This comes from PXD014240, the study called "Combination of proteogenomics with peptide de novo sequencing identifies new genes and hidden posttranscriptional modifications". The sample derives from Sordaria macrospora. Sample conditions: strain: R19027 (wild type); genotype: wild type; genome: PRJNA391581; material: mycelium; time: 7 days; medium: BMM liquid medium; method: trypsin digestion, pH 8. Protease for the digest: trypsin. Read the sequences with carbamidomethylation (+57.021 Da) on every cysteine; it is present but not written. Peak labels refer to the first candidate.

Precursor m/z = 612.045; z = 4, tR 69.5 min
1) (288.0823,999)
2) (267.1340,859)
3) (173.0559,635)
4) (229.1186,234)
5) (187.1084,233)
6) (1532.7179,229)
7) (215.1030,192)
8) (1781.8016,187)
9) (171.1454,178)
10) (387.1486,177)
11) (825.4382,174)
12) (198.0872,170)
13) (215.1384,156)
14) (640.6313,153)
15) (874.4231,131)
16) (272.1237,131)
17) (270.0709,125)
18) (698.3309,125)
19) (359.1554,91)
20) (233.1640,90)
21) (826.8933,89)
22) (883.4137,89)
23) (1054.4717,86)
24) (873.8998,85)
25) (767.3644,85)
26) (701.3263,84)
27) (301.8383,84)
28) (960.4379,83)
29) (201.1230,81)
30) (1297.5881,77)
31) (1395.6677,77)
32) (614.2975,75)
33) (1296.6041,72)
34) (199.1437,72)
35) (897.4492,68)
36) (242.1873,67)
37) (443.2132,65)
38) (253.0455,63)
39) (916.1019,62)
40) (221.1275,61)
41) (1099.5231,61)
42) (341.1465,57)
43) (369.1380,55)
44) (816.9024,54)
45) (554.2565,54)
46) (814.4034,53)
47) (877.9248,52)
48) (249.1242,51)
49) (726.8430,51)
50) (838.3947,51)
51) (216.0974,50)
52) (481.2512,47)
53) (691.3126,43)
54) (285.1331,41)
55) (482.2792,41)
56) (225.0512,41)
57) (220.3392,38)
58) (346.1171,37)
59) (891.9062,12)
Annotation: y2 (267.1340) | b2 (173.0559) | b3 (288.0823) | b4 (387.1486) | b10 (1099.5231) | b13++ (726.8430) | b15++ (826.8933) | b16 (1781.8016) | y2-H2O (249.1242) | b3-H2O (270.0709) | b4-H2O (369.1380) | a4 (359.1554) | internal DV-CO (187.1084) | internal VV (199.1437) | internal SL (201.1230) | internal DV (215.1030) | internal IT (215.1384) | internal VE (229.1186) | internal LK (242.1873) | internal GDV (272.1237) | internal HF (285.1331) | internal DVVE (443.2132)
Peptide call: DGDVVELKQDEHSSLEHFITF
Estimated confidence: 0.90
Modifications: none; Calculated mass: 2444.1496 Da; Intensity explained: 61%; Cleavages seen: 8 of 20; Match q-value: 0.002; From protein: Bet v1-like protein (SMACR_00808, A0A8S8ZYQ9); Position in protein: 65-85; Termini: one end was not made by the enzyme; Order taken from the database: D1-G2, V5-D10, E11-S13, S14-L15, H17-I19, T20-F21